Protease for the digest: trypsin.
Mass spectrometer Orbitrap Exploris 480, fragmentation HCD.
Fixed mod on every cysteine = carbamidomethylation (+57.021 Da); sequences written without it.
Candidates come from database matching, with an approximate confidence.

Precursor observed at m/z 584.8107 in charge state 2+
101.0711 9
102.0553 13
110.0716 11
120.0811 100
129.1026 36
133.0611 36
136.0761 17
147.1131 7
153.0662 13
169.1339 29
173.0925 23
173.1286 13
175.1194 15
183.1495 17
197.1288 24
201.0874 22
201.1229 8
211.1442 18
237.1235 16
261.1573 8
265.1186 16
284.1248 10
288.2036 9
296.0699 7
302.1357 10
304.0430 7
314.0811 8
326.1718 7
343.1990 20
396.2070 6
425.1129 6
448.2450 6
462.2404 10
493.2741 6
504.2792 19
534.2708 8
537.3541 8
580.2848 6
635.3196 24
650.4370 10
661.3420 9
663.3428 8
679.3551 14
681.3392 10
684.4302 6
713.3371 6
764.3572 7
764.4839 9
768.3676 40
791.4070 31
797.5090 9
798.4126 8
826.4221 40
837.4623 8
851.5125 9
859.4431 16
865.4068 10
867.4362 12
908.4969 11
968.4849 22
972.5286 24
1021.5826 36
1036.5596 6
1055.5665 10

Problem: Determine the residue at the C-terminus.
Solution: The residue is asparagine (N).

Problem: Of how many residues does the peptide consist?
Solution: Residue count: 10.

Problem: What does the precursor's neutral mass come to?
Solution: 1167.607 Da, obtained as 2 × (m/z − 1.00728).

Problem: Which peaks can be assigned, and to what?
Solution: y1 = 133.0611, y3 = 343.1990, b5 = 580.2848, b6 = 679.3551, b7 = 826.4221, b8(2+) = 462.2404, b9 = 1036.5596, y3-17 = 326.1718, b6-18 = 661.3420, immonium Q = 101.0711, immonium H = 110.0716, immonium F = 120.0811

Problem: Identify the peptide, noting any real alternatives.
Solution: INQHSVFPLN, 98%

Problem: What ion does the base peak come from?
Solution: The peak at m/z 120.0811 comes from immonium F, that is, the immonium ion of phenylalanine.

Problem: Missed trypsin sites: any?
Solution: Zero.

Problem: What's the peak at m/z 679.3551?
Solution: The ion b6 gives the peak at m/z 679.3551; it corresponds to the first 6 residues (INQHSV), charge 1+.

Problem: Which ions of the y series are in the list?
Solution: y1 and y3.